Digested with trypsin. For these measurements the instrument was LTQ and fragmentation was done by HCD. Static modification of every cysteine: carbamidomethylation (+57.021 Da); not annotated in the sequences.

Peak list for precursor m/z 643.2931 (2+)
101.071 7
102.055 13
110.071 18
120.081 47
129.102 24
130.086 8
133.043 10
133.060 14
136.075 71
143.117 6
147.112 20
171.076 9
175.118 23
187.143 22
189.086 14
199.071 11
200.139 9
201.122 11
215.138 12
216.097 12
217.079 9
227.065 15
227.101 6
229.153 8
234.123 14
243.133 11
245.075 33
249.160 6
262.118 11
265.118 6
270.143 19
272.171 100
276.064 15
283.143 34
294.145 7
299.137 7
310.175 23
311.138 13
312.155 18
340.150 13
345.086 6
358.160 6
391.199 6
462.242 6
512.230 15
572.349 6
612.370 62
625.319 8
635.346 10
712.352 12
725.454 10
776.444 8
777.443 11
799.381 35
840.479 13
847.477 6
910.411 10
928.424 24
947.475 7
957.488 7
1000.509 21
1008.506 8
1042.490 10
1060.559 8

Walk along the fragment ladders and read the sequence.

For the precursor at m/z 643.2931 in charge state 2+, the neutral mass is 1284.572 Da.

y series, C-terminal residue first, counted from water plus a proton (19.018):
y1 147.112: +128.094 = K
y2 310.175: +163.063 = Y
y4 512.230: +202.055 = possibly D + S
y5 625.319: +113.089 = L/I
y6 712.352: +87.033 = S
y7 799.381: +87.029 = S
y8 928.424: +129.043 = E
Beyond the last y ion, up to the whole peptide (MH+): 357.15 = a gap of unknown composition

For the b series, read from the N-terminus and start from a proton (1.007):
b2 245.075: +244.068 = possibly D + E
b3 358.160: +113.085 = L/I

From these steps alone: [244.068 Da]LESSL[202.055 Da]YK. Leu and Ile weigh the same, so both are written L.

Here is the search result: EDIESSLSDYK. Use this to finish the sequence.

- ED: calculated 244.070, observed 244.068
- SD: calculated 202.059, observed 202.055
The peptide's calculated mass is 1284.572 Da.

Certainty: firm, 99%
Peak labels: y1 +K at 147.112; y2 +Y at 310.175; y4 +SD at 512.230; y5 +L at 625.319; y6 +S at 712.352; y7 +S at 799.381; y8 +E at 928.424; b2 +ED at 245.075; b3 +I at 358.160; y1-H2O at 129.102; y1-NH3 at 130.086; y8-H2O at 910.411; b2-H2O at 227.065; b3-H2O at 340.150; a1 at 102.055; a2 at 217.079; imm. Y at 136.075